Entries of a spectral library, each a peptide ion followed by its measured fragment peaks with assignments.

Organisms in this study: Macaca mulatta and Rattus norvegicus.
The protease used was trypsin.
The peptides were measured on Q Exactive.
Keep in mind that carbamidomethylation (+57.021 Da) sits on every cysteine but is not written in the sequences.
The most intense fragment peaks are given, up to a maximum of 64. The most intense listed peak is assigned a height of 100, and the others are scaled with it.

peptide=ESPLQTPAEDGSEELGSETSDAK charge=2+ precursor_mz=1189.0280
- 1934.8142 | 5.09
- 1933.8054 | 2.09 "y19-NH3"
- 1822.7705 | 30.15 "y18"
- 1822.2784 | 2.27
- 1804.7598 | 2.03 "y18-H2O"
- 1778.7141 | 1.88
- 1721.7302 | 100.00 "y17"
- 1704.7091 | 8.49 "y17-NH3"
- 1703.7321 | 8.06 "y17-H2O"
- 1625.6748 | 2.41
- 1624.6921 | 8.28 "y16"
- 1553.6422 | 6.71 "y15"
- 1535.6459 | 2.67 "y15-H2O"
- 1504.5935 | 7.64
- 1424.6095 | 16.27 "y14"
- 1309.5736 | 27.83 "y13"
- 1252.5428 | 2.11 "y12"
- 1201.4879 | 2.13
- 1165.5221 | 6.37 "y11"
- 1080.9900 | 4.79 "y21++"
- 1072.4857 | 1.85 "y21-NH3++"
- 1036.4659 | 8.19 "y10"
- 928.3842 | 2.76
- 907.4346 | 14.88 "y9"
- 861.3680 | 4.57 "y17++"
- 794.3485 | 26.93 "y8"
- 737.3311 | 6.81 "y7"
- 656.3237 | 12.03 "b6"
- 650.2940 | 5.79 "y6"
- 638.3125 | 21.69 "b6-H2O"
- 628.3267 | 2.03 "a6"
- 622.2834 | 2.08
- 621.2891 | 7.53
- 620.3046 | 4.65
- 593.2944 | 1.94
- 555.2761 | 10.52 "b5"
- 537.2664 | 6.02 "b5-H2O"
- 527.2767 | 2.00
- 521.2542 | 10.15 "y5"
- 509.2702 | 1.85
- 444.2442 | 2.35
- 440.2484 | 19.53 "internal-PLQT"
- 427.2195 | 7.07 "b4"
- 426.2318 | 8.33 "internal-SPLQ"
- 422.2376 | 12.45
- 420.2085 | 7.81 "y4"
- 413.1640 | 5.40 "internal-PAED"
- 409.2072 | 8.78 "b4-H2O"
- 399.2224 | 5.21 "a4"
- 395.2278 | 1.90
- 381.2135 | 8.56
- 339.2014 | 49.27 "internal-PLQ"
- 314.1344 | 2.11 "b3"
- 296.1227 | 16.94 "b3-H2O"
- 278.1131 | 5.97
- 230.1128 | 7.70 "internal-QT"
- 228.1693 | 5.04
- 218.1489 | 8.53 "y2"
- 213.0865 | 4.45
- 212.1022 | 7.59 "internal-QT-H2O"
- 211.1432 | 11.63 "internal-PL"
- 204.0861 | 2.68
- 199.0710 | 2.90 "b2-H2O"
- 183.1483 | 15.11 "internal-PL-CO"
Match probability: 99%

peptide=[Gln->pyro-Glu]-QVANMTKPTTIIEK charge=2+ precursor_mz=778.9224
- 1055.5299 | 14.22
- 1030.6117 | 43.36 "y9"
- 955.4844 | 20.23
- 947.4971 | 16.76
- 929.5677 | 14.21 "y8"
- 801.4650 | 100.00 "y7"
- 628.2744 | 16.78 "b6"
- 614.3608 | 64.26
- 527.2259 | 54.83 "b5"
- 396.1846 | 50.24 "b4"
- 389.2384 | 13.32 "y3"
- 368.1944 | 12.59 "a4"
- 300.1186 | 11.95
- 276.1544 | 45.83 "y2"
- 258.1437 | 46.29 "y2-H2O"
- 186.0866 | 13.66 "internal-AN"
- 183.1128 | 13.32 "a2"
- 174.0584 | 20.26
- 147.1124 | 46.07 "y1"
- 136.0754 | 22.83
- 130.0862 | 16.75 "y1-NH3"
- 129.1016 | 48.56 "y1-H2O"
Match probability: 99%

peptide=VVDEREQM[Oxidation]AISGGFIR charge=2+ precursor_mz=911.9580
- 1584.8042 | 1.88 "b15-CH4SO"
- 1556.8102 | 1.31
- 1160.5951 | 2.28
- 1123.5675 | 1.04 "b10-CH4SO"
- 1095.5647 | 1.03 "y10"
- 1031.5609 | 1.32 "y10-CH4SO"
- 904.4502 | 2.51
- 903.4631 | 3.91
- 902.9530 | 2.87 "precursor-H2O++"
- 879.9587 | 100.00 "precursor-CH4SO++"
- 871.4460 | 1.76
- 870.9596 | 1.02
- 858.9429 | 1.04
- 851.9305 | 1.43
- 837.4325 | 3.04
- 828.4292 | 1.81
- 820.4643 | 2.98 "y8"
- 780.8896 | 1.34
- 755.3759 | 13.39 "y13++"
- 749.4303 | 1.24 "y7"
- 746.8699 | 1.53 "y13-NH3++"
- 746.3709 | 1.52 "y13-H2O++"
- 728.3556 | 1.47 "b6"
- 723.3773 | 18.30 "y13-CH4SO++"
- 714.3691 | 1.53
- 690.8547 | 1.58 "y12++"
- 658.8550 | 2.30 "y12-CH4SO++"
- 636.3456 | 3.29 "y6"
- 619.3180 | 1.43 "y6-NH3"
- 599.3124 | 1.31 "b5"
- 549.3123 | 1.94 "y5"
- 505.1914 | 1.20
- 271.1743 | 1.47 "y2-NH3"
- 175.1187 | 7.87 "y1"
- 171.1479 | 1.51 "a2"
- 136.0747 | 1.07
- 129.1022 | 1.63
Match probability: 99%

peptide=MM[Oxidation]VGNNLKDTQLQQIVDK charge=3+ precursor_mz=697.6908
- 1315.7159 | 17.74 "y11"
- 1266.5924 | 5.92
- 1187.6244 | 30.64 "y10"
- 1170.5979 | 5.08 "y10-NH3"
- 1160.5989 | 5.20
- 1159.6101 | 6.65
- 1089.5773 | 4.98
- 1072.5951 | 13.09 "y9"
- 980.5153 | 6.29 "y17++"
- 979.4981 | 6.05
- 974.5216 | 5.83
- 972.5242 | 5.01
- 971.5417 | 7.58 "y8"
- 955.5234 | 6.39
- 906.9902 | 30.40 "y16++"
- 898.4803 | 9.48 "y16-NH3++"
- 857.4586 | 20.69 "y15++"
- 843.4921 | 20.20 "y7"
- 842.4362 | 5.23
- 781.3812 | 5.81
- 759.4417 | 6.12
- 758.4492 | 8.13
- 746.3600 | 5.84
- 730.4047 | 15.38 "y6"
- 713.3868 | 10.66 "y6-NH3"
- 712.3402 | 6.17 "b7-CH4SO"
- 689.4405 | 7.54
- 670.3502 | 5.50
- 658.3649 | 6.96 "y11++"
- 646.3466 | 15.21
- 602.3503 | 13.54 "y5"
- 585.3198 | 6.27 "y5-NH3"
- 545.3036 | 5.43
- 498.2652 | 5.91 "internal-QLQQ"
- 474.2902 | 13.88 "y4"
- 454.2426 | 9.36
- 445.2388 | 15.15
- 399.1962 | 6.07 "internal-GNNL"
- 378.1497 | 10.43 "b3"
- 370.2071 | 7.92 "internal-QLQ"
- 361.2068 | 24.18 "y3"
- 314.1524 | 5.59 "b3-CH4SO"
- 312.1166 | 11.27
- 288.2019 | 6.17
- 286.1137 | 7.24 "internal-GNN"
- 279.0822 | 57.71 "b2"
- 265.1023 | 6.46
- 262.1391 | 30.59 "y2"
- 262.0559 | 13.92
- 257.1237 | 5.23 "internal-QQ"
- 244.1651 | 8.26
- 244.1286 | 6.54 "y2-H2O"
- 242.1488 | 6.06 "internal-QL"
- 226.1178 | 5.99
- 219.1158 | 9.70
- 215.0838 | 13.42 "b2-CH4SO"
- 201.0862 | 9.70
- 198.0576 | 100.00
- 187.0894 | 16.70
- 183.0760 | 9.00
- 175.1183 | 5.76
- 173.0919 | 5.63
- 155.0809 | 6.41
- 147.1124 | 17.10 "y1"
Match probability: 85%
Also possible: M[Oxidation]MVGNNLKDTQLQQIVDK 15%